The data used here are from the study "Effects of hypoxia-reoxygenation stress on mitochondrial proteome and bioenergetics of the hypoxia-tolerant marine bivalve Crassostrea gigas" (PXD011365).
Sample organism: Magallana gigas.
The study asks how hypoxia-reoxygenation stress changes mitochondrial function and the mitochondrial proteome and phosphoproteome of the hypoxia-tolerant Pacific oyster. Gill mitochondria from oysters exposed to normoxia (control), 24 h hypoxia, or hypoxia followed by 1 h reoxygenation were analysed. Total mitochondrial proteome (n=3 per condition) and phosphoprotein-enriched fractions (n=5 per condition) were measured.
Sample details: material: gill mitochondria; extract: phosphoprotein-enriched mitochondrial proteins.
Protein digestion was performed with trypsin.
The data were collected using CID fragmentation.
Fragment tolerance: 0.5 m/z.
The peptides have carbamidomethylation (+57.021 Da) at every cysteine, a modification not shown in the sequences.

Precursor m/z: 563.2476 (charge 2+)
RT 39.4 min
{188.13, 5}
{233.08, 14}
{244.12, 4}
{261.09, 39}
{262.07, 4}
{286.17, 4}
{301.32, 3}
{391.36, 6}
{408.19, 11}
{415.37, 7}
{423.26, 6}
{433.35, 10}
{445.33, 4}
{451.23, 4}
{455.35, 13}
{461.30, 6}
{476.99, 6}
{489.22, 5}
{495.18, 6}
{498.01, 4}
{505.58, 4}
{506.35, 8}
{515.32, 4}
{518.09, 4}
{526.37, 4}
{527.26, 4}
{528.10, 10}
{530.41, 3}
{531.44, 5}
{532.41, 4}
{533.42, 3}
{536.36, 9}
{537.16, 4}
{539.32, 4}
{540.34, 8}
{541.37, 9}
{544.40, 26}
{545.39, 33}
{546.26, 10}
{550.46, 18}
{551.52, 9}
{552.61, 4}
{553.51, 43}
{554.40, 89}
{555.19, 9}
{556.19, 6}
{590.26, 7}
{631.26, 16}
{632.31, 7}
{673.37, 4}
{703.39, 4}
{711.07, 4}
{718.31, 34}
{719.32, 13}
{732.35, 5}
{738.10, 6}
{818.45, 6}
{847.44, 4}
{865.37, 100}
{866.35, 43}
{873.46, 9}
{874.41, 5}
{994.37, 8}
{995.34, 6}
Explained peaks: 244.12 y2 +PK, 544.40 y5 +ENG, 631.26 y6 +S, 718.31 y7 +S, 865.37 y8 +F, 433.35 y8(2+), 994.37 y9 +E, 261.09 b2 +ME, 408.19 b3 +F, 495.18 b4 +S, 527.26 y5-17, 847.44 y8-18, 233.08 a2, 554.40 precursor-18(2+), 632.31 y6+i, 719.32 y7+i, 866.35 y8+i, 995.34 y9+i
Candidates:
  MEFSSENGPK (prob. 99%)
Modified residues: none; Calculated monoisotopic mass: 1124.4808 Da; Precursor mass error: -0.2 ppm; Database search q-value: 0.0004; Observed mass: 1124.481 Da; Order not fixed by the main ion series: E6-G8, P9-K10